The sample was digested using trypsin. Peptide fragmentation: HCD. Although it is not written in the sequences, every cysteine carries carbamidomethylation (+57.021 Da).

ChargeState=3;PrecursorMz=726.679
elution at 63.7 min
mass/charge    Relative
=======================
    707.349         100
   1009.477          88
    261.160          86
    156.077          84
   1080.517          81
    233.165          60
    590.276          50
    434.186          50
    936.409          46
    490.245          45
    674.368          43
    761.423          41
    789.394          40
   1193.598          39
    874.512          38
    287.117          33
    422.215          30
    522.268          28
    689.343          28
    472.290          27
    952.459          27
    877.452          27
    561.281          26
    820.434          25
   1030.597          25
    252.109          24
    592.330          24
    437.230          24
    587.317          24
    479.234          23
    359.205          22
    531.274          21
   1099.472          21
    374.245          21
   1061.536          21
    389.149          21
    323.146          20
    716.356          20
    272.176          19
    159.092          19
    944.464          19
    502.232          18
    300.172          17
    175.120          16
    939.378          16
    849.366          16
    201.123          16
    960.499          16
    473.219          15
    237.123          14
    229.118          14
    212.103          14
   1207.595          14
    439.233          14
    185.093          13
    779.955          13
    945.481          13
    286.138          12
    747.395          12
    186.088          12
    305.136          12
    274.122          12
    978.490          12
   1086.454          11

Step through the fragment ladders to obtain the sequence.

The precursor ion at m/z 726.679 carries charge 3+, so its neutral mass is 2177.015 Da.

y series, reading in from the C-terminus, initial value water plus a proton (19.018):
y1 156.077: +137.059 = H
y2 287.117: +131.040 = M
y3 434.186: +147.069 = F
y(n) 590.276: +156.090 = perhaps R, or G + V (order unknown)
y(n) 689.343: +99.067 = V
y(n) 849.366: +160.023 = C(+57.02)
y(n) 936.409: +87.043 = S
y(n) 1099.472: +163.063 = Y
Final y -> MH+: 1078.55 = an unassigned stretch

Reading from the N-terminal end, the b series starts at a proton (1.007):
b2 252.109: +251.102 = perhaps H + N (order unknown)
b3 323.146: +71.037 = A
b4 422.215: +99.069 = V
b5 479.234: +57.019 = G
b7 707.349: +228.115 = perhaps D + L/I, or E + V (order unknown)
b8 820.434: +113.085 = L/I
b9 877.452: +57.018 = G

Between the cleavages of b 877.452 and y 1099.472, by the precursor mass: 202.11 = tentatively T + T

Result: (251.102 Da)AVG(228.115 Da)LG(202.11 Da)YSCV(156.090 Da)FMH, incomplete where a mass is shown. Read L as L or I.

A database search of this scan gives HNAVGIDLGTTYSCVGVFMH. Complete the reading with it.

Gap 251.102 -> HN (251.102)
Gap 228.115 -> ID (228.111)
Gap 202.11 -> TT (202.095)
Gap 156.090 -> GV (156.090)
Total: 2177.003 Da calculated, 2177.015 Da from the precursor.

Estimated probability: 0.99
Peak assignments:
156.08 y1
252.11 b2
286.14 int(GID)
287.12 y2
305.14 b3-H2O
323.15 b3
422.22 b4
434.19 y3
439.23 b9²⁺
479.23 b5
531.27 b11-H2O²⁺
590.28 y5
689.34 y6
707.35 b7
820.43 b8
849.37 y7
877.45 b9
936.41 y8
960.50 b10-H2O
1061.54 b11-H2O
1099.47 y9